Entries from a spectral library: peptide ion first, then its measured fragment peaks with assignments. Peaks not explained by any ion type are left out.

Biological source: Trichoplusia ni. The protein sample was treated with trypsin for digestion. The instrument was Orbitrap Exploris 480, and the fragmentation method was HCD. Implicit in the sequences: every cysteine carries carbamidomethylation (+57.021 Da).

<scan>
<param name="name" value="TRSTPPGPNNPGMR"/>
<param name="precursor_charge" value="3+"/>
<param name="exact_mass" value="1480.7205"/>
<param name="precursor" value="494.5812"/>
<mass>155.083 175.120 212.105 223.623 230.622 241.131 263.145 272.149 326.148 340.182 345.191 349.189 363.184 366.179 384.680 393.193 397.716 418.243 428.228 443.209 446.238 460.236 470.229 518.758 557.257 574.280 669.371 671.300 688.322 697.367 768.348 785.377 825.378 842.400 908.465 922.426 939.456 1022.509</mass>
<abundance>0.05 0.21 0.13 0.04 0.14 0.06 0.09 0.22 0.06 0.10 0.04 0.05 0.10 0.04 0.06 0.12 0.07 0.12 0.11 0.15 0.86 0.89 0.06 0.10 0.04 0.26 0.18 0.08 0.30 1.00 0.05 0.24 0.10 0.30 0.11 0.05 0.16 0.07</abundance>
<annotation>"int PG" "y1" "int PN" "b4(2+)" "y4(2+)" "b2-NH3" "b5-H2O(2+)" "b5(2+)" "int PNN" "b7-H2O(2+)" "b3" "b7(2+)" "y3" "int PGPN" "y7-NH3(2+)" "y7(2+)" "b8(2+)" "a4" "b4-H2O" "y4-NH3" "b4" "y4" "y9(2+)" "y10(2+)" "y5-NH3" "y5" "a7" "y6-NH3" "y6" "b7" "y7-NH3" "y7" "y8-NH3" "y8" "b9" "y9-NH3" "y9" "b10"</annotation>
</scan>
ID confidence: 0.99

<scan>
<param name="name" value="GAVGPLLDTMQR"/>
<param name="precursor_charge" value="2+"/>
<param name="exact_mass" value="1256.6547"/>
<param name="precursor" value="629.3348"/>
<mass>127.088 129.067 143.119 155.083 157.098 171.114 175.120 183.150 210.125 211.145 228.135 254.152 257.163 268.167 285.157 286.153 303.180 324.231 381.253 434.222 439.259 467.302 478.262 487.263 495.295 515.776 535.269 620.332 632.285 633.273 650.297 671.347 746.361 763.382 876.466 973.520 1012.534 1013.521 1030.542 1129.615</mass>
<abundance>0.15 0.08 0.06 0.35 0.05 0.04 0.13 0.26 0.09 0.18 0.17 0.04 0.08 0.21 0.11 0.03 0.05 0.05 0.05 0.06 0.04 0.02 0.03 0.36 0.02 0.04 0.48 0.04 0.02 0.03 0.83 0.02 0.03 1.00 0.47 0.80 0.04 0.05 0.91 0.07</abundance>
<annotation>"int GP-CO" "b2" "int AV-CO" "int GP" "int VG" "int AV" "y1" "int PL-CO" "b3-H2O" "int PL" "b3" "int VGP" "a4" "int GPL" "b4" "y2-NH3" "y2" "int PLL" "int GPLL" "y3" "int PLLD" "a6" "y8-H2O(2+)" "y8(2+)" "b6" "y9(2+)" "y4" "parent-H2O(2+)" "y5-H2O" "y5-NH3" "y5" "int PLLDTM" "y6-NH3" "y6" "y7" "y8" "y9-H2O" "y9-NH3" "y9" "y10"</annotation>
</scan>
ID confidence: 0.99

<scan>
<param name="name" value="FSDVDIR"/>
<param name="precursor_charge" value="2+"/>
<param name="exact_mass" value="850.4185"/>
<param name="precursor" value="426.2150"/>
<mass>120.082 158.093 175.120 187.109 201.125 203.068 207.114 215.104 217.098 229.120 235.109 271.178 288.205 330.132 332.126 350.136 386.206 403.233 417.163 502.301 617.329 686.352 704.362</mass>
<abundance>1.00 0.01 0.09 0.01 0.02 0.01 0.22 0.01 0.02 0.01 0.06 0.02 0.50 0.01 0.02 0.01 0.02 0.05 0.02 0.11 0.20 0.03 0.33</abundance>
<annotation>"imm(F)" "y1-NH3" "y1" "int DV-CO" "int DI-CO" "int SD" "a2" "int DV" "b2-H2O" "int DI" "b2" "y2-NH3" "y2" "int DVD" "b3-H2O" "b3" "y3-NH3" "y3" "int SDVD" "y4" "y5" "y6-H2O" "y6"</annotation>
</scan>
ID confidence: 0.99

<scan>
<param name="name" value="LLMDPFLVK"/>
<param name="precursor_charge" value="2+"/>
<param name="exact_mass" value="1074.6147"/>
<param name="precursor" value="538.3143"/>
<mass>120.082 129.104 130.087 147.114 199.182 213.161 217.136 227.177 245.130 246.183 247.077 302.199 344.130 358.215 359.267 360.158 457.283 473.243 491.198 506.338 603.391 717.370 718.418 849.459 962.545</mass>
<abundance>0.14 0.03 0.04 0.08 1.00 0.02 0.10 0.32 0.19 0.07 0.03 0.03 0.04 0.28 0.12 0.13 0.12 0.10 0.10 0.03 0.84 0.02 0.19 0.42 0.17</abundance>
<annotation>"imm(F)" "y1-H2O" "y1-NH3" "y1" "a2" "int LV" "int PF-CO" "b2" "int PF" "y2" "int MD" "y5(2+)" "int MDP" "b3" "y3" "int LMD" "int PFLV" "b4" "int MDPF" "y4" "y5" "b6" "y6" "y7" "y8"</annotation>
</scan>
ID confidence: 0.99